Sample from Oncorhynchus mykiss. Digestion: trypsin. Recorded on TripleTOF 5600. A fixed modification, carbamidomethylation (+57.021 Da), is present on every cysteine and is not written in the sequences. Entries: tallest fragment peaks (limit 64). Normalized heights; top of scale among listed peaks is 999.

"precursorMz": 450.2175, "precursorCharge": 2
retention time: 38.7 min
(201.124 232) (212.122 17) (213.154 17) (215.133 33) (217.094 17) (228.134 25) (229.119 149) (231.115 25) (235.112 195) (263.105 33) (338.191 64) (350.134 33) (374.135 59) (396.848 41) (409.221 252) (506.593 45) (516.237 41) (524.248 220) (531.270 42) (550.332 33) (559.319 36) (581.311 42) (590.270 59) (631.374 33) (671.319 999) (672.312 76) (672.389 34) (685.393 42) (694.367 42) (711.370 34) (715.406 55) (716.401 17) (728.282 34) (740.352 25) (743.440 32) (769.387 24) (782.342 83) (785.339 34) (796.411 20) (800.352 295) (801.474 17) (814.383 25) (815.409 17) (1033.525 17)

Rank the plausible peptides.
VEFDAYR
Est. probability: 0.98

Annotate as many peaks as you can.
201.12 -> a2 | 229.12 -> b2 | 263.11 -> int(FD) | 350.13 -> int(DAY) | 409.22 -> y3 | 524.25 -> y4 | 671.32 -> y5 | 782.34 -> y6-18 | 800.35 -> y6

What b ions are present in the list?
b2.

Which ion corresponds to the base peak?
For m/z 671.319, the assignment is y5: the last 5 residues (FDAYR), charge 1+.

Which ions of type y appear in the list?
y3, y4, y5 and y6.